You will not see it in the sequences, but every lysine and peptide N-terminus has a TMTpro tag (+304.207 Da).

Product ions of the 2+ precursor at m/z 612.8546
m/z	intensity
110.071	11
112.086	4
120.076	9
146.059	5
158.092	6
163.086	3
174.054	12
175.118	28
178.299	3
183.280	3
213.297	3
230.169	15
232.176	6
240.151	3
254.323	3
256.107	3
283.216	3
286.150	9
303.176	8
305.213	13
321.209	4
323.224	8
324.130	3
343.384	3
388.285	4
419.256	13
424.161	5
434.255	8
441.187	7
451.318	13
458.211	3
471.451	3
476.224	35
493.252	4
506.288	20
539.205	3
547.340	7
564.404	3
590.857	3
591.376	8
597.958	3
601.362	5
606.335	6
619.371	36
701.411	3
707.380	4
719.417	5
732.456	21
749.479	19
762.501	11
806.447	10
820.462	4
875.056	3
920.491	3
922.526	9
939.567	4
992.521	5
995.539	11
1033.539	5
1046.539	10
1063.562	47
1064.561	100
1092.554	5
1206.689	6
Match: NSILW[Trp->Kynurenin]QR, 90%
Mods: oxidation to kynurenine on W5 | Chemical formula: C48[13C]7H90N14[15N]2O15 | Calculated monoisotopic mass: 1223.6947 Da | Error: -0.1 ppm | Explained intensity: 37% | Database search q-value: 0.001 | From protein: Titin (Ttn, A2ASS6) | Location: 29588-29594 | Observed mass: 1223.695 Da
Assignments: b3 619.371; y3-NH3 476.224; y1 175.118; b4 732.456; b2 506.288; b1 419.256; tag ion 305.213; y6 806.447; b5 922.526; y2-NH3 286.150; a3 591.376; y2 303.176; y1-NH3 158.092; y4 606.335; y5 719.417; b3-H2O 601.362; y3 493.252; immonium R-NH3 112.086

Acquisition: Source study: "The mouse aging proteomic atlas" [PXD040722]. Sample: Mus musculus. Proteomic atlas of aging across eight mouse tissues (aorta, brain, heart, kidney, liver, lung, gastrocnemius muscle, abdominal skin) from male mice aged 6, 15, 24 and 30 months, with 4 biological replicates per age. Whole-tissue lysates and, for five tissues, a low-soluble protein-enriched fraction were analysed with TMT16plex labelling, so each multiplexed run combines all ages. Recorded for this sample: strain: C57BL/6J; genotype: wild type; mixed in run: ages 6, 15, 24 and 30 months. Proteolytic enzyme: trypsin. The data come from Orbitrap Fusion Lumos.